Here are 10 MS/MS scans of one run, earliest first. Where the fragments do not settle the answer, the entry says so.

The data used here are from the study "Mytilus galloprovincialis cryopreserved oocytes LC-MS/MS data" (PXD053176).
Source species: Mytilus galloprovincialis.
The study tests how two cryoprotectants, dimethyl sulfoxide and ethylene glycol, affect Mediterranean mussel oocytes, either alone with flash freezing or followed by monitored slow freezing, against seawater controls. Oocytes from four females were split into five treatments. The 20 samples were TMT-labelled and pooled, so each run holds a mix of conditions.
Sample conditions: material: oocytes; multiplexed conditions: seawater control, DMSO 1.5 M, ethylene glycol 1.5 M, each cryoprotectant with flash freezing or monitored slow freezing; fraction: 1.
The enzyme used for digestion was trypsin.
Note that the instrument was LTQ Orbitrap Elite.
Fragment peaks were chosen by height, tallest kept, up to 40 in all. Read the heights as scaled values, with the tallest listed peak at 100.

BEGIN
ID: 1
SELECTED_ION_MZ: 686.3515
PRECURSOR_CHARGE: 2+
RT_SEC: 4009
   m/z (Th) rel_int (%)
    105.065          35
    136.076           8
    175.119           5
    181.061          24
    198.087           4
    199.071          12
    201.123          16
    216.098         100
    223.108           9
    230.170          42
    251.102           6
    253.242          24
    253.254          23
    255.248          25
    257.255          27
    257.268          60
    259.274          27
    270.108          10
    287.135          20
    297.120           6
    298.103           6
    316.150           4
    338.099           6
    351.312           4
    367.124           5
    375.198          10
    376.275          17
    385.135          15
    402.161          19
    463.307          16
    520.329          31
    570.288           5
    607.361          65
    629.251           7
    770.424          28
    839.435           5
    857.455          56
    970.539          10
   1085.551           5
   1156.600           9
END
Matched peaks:
376.275	y_1
463.307	y_2
520.329	y_3
607.361	y_4
770.424	y_5
857.455	y_6
970.539	y_7
1156.600	y_9
216.098	b_2
287.135	b_3
402.161	b_4
570.288	y_9-NH3^2
198.087	b_2-H2O
199.071	b_2-NH3
270.108	b_3-NH3
385.135	b_4-NH3
201.123	IS internal
223.108	SY-CO internal
251.102	SY internal
316.150	DIS internal
136.076	immonium Y
230.170	whole tag
Potential peptides:
1. SQADISYSGSK[TMT6plex], probability 99%

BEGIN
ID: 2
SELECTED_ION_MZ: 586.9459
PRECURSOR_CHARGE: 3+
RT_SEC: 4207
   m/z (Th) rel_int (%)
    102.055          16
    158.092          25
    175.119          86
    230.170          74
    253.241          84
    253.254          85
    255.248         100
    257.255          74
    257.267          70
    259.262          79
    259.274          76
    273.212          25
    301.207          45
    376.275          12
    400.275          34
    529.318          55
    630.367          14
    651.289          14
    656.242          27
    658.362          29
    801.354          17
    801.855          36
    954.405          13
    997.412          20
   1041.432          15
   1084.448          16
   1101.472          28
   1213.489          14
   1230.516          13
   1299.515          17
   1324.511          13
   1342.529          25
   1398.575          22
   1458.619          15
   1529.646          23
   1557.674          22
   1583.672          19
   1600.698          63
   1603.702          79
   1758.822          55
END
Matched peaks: none made
Potential peptides: unassigned

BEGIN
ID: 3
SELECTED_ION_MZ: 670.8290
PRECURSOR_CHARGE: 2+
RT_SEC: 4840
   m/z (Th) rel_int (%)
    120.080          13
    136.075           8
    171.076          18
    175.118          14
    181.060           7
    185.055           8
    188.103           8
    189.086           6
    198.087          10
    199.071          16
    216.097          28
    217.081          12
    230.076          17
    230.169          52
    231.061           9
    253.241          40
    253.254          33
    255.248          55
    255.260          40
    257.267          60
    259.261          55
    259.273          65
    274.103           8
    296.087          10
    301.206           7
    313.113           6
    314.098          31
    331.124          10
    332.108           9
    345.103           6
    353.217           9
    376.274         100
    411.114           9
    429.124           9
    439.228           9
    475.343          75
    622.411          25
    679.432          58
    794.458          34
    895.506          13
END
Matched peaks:
376.274	y_1
475.343	y_2
622.411	y_3
679.432	y_4
794.458	y_5
895.506	y_6
216.097	b_2
331.124	b_3
198.087	b_2-H2O
199.071	b_2-NH3
313.113	b_3-H2O
314.098	b_3-NH3
429.124	b_4-NH3
188.103	a_2
189.086	DT-CO internal
217.081	DT internal
230.076	ND internal
231.061	DD internal
274.103	TDG internal
332.108	DDT internal
345.103	NDD internal
120.080	immonium F
230.169	whole tag
Potential peptides:
1. TNDDTDGFVK[TMT6plex], probability 99%

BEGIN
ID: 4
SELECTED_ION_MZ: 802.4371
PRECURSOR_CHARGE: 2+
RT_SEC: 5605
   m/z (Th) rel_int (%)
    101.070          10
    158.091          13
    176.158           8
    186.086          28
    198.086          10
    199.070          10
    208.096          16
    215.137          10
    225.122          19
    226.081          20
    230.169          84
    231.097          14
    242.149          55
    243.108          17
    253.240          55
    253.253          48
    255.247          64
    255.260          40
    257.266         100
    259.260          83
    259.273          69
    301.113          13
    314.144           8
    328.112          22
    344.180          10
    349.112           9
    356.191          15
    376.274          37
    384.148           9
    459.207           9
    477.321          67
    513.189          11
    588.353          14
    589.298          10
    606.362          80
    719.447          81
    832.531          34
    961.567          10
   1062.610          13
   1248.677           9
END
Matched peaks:
376.274	y_1
477.321	y_2
606.362	y_3
719.447	y_4
832.531	y_5
961.567	y_6
1062.610	y_7
1248.677	y_9
242.149	b_2
356.191	b_3
588.353	y_3-H2O
225.122	b_2-NH3
301.113	NAD internal
314.144	QNA internal
344.180	TEI internal
459.207	DTEI internal
101.070	immonium Q
230.169	whole tag
Potential peptides:
1. LQNADTEIIETK[TMT6plex], probability 99%

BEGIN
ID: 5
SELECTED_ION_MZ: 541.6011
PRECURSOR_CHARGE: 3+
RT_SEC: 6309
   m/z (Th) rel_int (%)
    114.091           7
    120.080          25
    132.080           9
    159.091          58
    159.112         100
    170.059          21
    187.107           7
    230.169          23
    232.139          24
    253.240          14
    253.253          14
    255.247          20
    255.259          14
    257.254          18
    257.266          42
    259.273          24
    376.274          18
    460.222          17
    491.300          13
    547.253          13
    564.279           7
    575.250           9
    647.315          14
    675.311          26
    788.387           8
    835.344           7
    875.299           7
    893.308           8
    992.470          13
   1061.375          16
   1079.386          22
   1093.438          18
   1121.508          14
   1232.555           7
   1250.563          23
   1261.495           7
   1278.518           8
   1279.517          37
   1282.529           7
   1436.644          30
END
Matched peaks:
232.139	y_2
575.250	y_5
460.222	b_2
547.253	b_3
675.311	b_4
788.387	b_5
647.315	a_4
120.080	immonium F
230.169	whole tag
Potential peptides:
1. [TMT6plex]-DN[Deamidated]SQLFINNN[Deamidated]GR, probability 80%
2. [TMT6plex]-DN[Deamidated]SQLFIN[Deamidated]NNGR, probability 10%
3. [TMT6plex]-DN[Deamidated]SQLFINN[Deamidated]NGR, probability 10%
The peaks do not settle the modification site.

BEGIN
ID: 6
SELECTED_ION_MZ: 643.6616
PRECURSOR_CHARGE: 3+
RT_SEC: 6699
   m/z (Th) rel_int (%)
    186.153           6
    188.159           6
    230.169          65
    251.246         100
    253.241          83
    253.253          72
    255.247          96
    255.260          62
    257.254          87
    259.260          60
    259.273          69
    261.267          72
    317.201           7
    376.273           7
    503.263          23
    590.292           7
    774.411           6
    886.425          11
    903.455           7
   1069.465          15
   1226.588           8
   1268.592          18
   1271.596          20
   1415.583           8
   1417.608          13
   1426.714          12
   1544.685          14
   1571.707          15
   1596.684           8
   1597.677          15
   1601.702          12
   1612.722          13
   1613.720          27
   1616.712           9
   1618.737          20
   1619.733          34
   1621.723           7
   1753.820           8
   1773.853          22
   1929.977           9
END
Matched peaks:
376.273	y_1
1226.588	y_8
1426.714	y_10
317.201	b_1
503.263	b_3
590.292	b_4
774.411	b_6
903.455	b_7
230.169	whole tag
Potential peptides:
1. [TMT6plex]-SADSLAEIEEQEK[TMT6plex] with a sodium ion in place of a proton (+21.982 Da) (unlocalised), probability 40%
2. something unlisted, probability 60%

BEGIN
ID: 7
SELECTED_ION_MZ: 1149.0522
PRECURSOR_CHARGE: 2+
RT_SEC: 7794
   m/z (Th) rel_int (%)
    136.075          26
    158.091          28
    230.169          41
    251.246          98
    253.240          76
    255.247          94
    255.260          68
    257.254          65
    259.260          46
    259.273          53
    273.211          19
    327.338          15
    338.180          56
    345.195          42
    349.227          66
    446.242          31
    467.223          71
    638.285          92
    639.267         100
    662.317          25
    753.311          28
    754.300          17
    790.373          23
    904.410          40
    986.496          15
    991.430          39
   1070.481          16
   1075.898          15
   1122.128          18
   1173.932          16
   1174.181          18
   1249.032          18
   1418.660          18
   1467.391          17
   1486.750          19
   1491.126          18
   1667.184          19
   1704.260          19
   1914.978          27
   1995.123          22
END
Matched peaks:
338.180	y_2
467.223	y_3
639.267	y_5
754.300	y_6
345.195	b_1
446.242	b_2
790.373	b_5
904.410	b_6
158.091	y_1-NH3
136.075	immonium Y
230.169	whole tag
Potential peptides:
1. [TMT6plex]-DTTNENSLVLNIN[Deamidated]GN[Deamidated]EYR, probability 70%
2. [TMT6plex]-DTTNENSLVLN[Deamidated]IN[Deamidated]GNEYR, probability 10%
3. something unlisted, probability 20%
The peaks do not settle the modification site.

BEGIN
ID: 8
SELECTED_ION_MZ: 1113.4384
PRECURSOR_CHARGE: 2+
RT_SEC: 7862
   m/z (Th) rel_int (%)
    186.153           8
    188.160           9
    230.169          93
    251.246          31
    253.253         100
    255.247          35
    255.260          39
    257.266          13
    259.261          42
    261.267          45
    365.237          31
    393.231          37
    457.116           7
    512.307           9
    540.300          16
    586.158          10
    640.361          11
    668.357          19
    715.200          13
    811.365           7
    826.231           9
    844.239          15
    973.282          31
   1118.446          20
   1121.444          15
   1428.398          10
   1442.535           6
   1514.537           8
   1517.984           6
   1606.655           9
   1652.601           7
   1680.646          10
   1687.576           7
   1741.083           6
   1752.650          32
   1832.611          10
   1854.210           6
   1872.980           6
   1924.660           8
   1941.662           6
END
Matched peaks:
457.116	y_4
586.158	y_5
715.200	y_6
844.239	y_7
973.282	y_8
393.231	b_1
540.300	b_2
668.357	b_3
826.231	y_7-H2O
1428.398	y_12-NH3
365.237	a_1
512.307	a_2
640.361	a_3
230.169	whole tag
Potential peptides:
1. [TMT6plex]-YFQINNEDEEEEDGDE and a sodium ion in place of a proton (+21.982 Da), position not fixed by the fragments, probability 90%

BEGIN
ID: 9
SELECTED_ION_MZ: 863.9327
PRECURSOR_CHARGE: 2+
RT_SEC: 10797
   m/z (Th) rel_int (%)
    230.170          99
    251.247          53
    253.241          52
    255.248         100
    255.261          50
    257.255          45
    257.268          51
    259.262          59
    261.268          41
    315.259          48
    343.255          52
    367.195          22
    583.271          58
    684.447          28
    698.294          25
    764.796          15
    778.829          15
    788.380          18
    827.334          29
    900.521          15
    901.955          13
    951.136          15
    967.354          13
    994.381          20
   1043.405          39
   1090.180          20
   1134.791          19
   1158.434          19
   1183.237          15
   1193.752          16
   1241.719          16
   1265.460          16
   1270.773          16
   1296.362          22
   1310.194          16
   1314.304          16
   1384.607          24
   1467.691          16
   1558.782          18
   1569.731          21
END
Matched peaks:
583.271	y_5
698.294	y_6
827.334	y_7
1043.405	y_9
1158.434	y_10
1384.607	y_12
343.255	b_1
684.447	b_4
900.521	b_6
315.259	a_1
230.170	whole tag
Potential peptides:
1. [TMT6plex]-LLLDTDEDTDNVI with a sodium ion in place of a proton (+21.982 Da) (unlocalised), probability 90%

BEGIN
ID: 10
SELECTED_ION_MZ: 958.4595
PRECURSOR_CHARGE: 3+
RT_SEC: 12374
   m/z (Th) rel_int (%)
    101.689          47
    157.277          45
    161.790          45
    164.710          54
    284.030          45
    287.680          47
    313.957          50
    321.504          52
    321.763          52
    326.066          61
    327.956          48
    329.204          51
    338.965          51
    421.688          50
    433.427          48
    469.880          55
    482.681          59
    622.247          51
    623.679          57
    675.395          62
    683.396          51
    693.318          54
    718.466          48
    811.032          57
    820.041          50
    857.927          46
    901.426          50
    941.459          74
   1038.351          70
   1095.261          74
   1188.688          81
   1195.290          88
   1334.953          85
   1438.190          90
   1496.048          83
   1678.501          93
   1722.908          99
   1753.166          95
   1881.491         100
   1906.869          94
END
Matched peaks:
693.318	y_11^2
901.426	b_13^2
Potential peptides:
1. [TMT6plex]-MC[Carbamidomethyl]YLHLPEDVADQVDC[Carbamidomethyl]VYFLR via the M+1 peak, probability 60%
2. [TMT6plex]-LFK[TMT6plex]NGESSGSNSSSPC[Carbamidomethyl]NEEVER via the M+1 peak, probability 15%
3. something unlisted, probability 25%
The evidence is split between these peptides.